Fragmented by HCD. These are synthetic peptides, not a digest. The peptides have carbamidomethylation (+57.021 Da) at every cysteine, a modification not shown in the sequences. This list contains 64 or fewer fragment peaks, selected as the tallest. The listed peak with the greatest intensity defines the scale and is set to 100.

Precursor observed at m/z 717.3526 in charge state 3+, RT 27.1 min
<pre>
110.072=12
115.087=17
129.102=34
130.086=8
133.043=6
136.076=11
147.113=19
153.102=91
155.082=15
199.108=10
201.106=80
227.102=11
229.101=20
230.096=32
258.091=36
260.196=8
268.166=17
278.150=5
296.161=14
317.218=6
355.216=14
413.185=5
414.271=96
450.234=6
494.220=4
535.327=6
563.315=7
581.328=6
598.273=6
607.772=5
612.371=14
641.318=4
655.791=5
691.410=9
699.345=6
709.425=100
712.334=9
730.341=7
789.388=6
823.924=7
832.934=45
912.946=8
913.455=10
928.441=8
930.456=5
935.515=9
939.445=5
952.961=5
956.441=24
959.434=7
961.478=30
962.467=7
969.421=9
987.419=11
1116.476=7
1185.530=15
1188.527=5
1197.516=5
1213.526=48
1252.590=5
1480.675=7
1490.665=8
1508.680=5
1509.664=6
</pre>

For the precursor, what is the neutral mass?
From (m/z − 1.00728) × 3 we get 2149.036 Da.

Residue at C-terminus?
Residue: lysine (K).

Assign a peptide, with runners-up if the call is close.
1. PMPCPSRNTSSPEPPTPGLK	0.99

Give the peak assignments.
129.102 [y1-H2O] | 130.086 [y1-NH3] | 133.043 [imm C(cam)] | 147.113 [y1] | 155.082 [internal PG] | 199.108 [internal PT] | 201.106 [a2] | 227.102 [internal PE] | 229.101 [b2] | 230.096 [internal PC-CO] | 258.091 [internal PC] | 260.196 [y2] | 268.166 [internal PGL] | 278.150 [internal PPT-H2O] | 296.161 [internal PPT] | 317.218 [y3] | 355.216 [y7(2+)] | 414.271 [y4] | 450.234 [internal PPTPG] | 563.315 [internal PPTPGL] | 598.273 [internal PCPSR] | 612.371 [y6] | 641.318 [y18(3+)] | 691.410 [y7-H2O] | 709.425 [y7] | 823.924 [y16-H2O(2+)] | 832.934 [y16(2+)] | 912.946 [y17(2+)] | 913.455 [y17(2+) M+1] | 935.515 [y9] | 952.961 [y18-NH3(2+)] | 961.478 [y18(2+)] | 1197.516 [b11-H2O]